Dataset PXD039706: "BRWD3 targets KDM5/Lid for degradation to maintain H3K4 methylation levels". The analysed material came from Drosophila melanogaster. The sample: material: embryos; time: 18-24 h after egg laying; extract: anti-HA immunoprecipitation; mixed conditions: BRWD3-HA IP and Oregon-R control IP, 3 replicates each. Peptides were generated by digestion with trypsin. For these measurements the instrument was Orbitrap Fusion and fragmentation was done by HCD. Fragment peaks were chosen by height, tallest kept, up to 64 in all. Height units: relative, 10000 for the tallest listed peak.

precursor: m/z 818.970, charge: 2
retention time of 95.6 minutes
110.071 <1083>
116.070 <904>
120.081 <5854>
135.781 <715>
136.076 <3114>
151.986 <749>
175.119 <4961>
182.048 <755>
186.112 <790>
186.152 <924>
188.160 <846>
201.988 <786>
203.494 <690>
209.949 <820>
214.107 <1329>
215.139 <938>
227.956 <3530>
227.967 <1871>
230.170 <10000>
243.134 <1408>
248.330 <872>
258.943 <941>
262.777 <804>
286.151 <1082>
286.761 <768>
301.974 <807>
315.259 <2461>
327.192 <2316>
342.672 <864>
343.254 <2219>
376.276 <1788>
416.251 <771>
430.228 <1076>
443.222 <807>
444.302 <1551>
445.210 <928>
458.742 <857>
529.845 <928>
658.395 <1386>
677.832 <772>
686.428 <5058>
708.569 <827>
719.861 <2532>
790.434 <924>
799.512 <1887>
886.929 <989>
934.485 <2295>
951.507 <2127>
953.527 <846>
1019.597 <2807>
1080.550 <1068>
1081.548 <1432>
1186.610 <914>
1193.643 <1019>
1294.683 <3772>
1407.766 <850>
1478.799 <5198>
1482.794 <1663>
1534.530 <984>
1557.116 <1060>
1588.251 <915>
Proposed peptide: (tmt)-ITLEIYGMLAQR
ID confidence: 99%
Modified residues: a TMT 6/10/11-plex tag on the N-terminus | Elemental formula: C71[13C]4H126N17[15N]O20S | Share of listed intensity explained: 45% | Precursor neutral mass: 1635.925 Da
Fragment ions: 230.17 (cleaved tag); 686.43 (b4); 175.12 (y1); 1294.68 (y11); 136.08 (imm. Y); 1019.60 (b7); 315.26 (a1); 934.49 (y8-NH3); 343.25 (b1); 951.51 (y8); 799.51 (b5); 444.30 (b2); 1081.55 (y9 isotope); 286.15 (y2-NH3); 1080.55 (y9); 1193.64 (y10)